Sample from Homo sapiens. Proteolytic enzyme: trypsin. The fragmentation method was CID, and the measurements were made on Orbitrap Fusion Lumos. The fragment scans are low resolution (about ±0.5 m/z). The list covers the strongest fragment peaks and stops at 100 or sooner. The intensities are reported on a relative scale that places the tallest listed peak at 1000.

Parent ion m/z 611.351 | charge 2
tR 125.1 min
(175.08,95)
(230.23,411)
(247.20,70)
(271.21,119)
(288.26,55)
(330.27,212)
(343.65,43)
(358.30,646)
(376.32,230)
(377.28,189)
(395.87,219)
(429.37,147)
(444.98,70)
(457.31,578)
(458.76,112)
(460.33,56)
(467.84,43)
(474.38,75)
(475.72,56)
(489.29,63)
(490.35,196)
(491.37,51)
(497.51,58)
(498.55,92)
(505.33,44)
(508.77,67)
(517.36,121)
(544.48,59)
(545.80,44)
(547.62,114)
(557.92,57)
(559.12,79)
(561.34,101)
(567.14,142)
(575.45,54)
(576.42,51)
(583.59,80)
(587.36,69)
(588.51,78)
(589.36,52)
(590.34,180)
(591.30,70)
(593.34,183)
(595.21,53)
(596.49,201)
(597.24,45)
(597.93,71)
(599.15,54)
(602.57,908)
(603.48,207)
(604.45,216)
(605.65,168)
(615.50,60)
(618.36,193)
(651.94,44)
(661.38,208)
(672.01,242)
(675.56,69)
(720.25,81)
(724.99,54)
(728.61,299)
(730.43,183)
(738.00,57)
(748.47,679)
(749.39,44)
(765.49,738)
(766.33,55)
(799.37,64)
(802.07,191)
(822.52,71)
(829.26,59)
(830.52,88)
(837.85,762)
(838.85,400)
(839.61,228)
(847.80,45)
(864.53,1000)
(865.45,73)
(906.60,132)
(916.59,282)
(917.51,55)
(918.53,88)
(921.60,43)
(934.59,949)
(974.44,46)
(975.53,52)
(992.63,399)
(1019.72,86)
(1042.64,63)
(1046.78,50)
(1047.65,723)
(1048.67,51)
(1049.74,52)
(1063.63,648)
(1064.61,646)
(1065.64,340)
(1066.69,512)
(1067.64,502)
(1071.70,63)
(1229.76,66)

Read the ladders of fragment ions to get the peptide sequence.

A neutral mass of 1220.687 Da follows from the precursor at m/z 611.351 with charge 2+.

y fragments, read from the C-terminus, starting with one water and one proton (19.018):
y1 175.08: +156.06 = R
y2 288.26: +113.18 = L/I
y3 474.38: +186.12 = W
y4 561.34: +86.96 = S
y5 618.36: +57.02 = G
y6 765.49: +147.13 = F
y7 864.53: +99.04 = V
Subtracting the last y ion from MH+: 357.16 = Q with the terminal +229.16

The b ladder begins at 1.007 (a proton) and is read from the N-terminus:
b1 358.30: +357.29 = Q with the terminal +229.16
b2 457.31: +99.01 = V
b3 604.45: +147.14 = F
b4 661.38: +56.93 = G
b5 748.47: +87.09 = S
b6 934.59: +186.12 = W
b7 1047.65: +113.06 = L/I
Remainder from the last b ion to MH+ minus water: 156.03 = R

Spectrum assigned to [TMT6plex]-QVFGSWIR (calc. 1220.687 Da). Note that the steps do not separate L from I.

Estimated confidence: very high, 99%
Fragment annotation:
y1	175.08
y2-NH3	271.21
y2	288.26
a1	330.27
b1	358.30
a2	429.37
b2	457.31
y3	474.38
y4	561.34
b3-NH3	587.36
p-H2O^2+	602.57
b3	604.45
y5	618.36
b4	661.38
b5-H2O	730.43
b5	748.47
b5 M+1	749.39
y6	765.49
y6 M+1	766.33
y7	864.53
y7 M+1	865.45
a6	906.60
b6-H2O	916.59
b6	934.59
b7	1047.65
b7 M+1	1048.67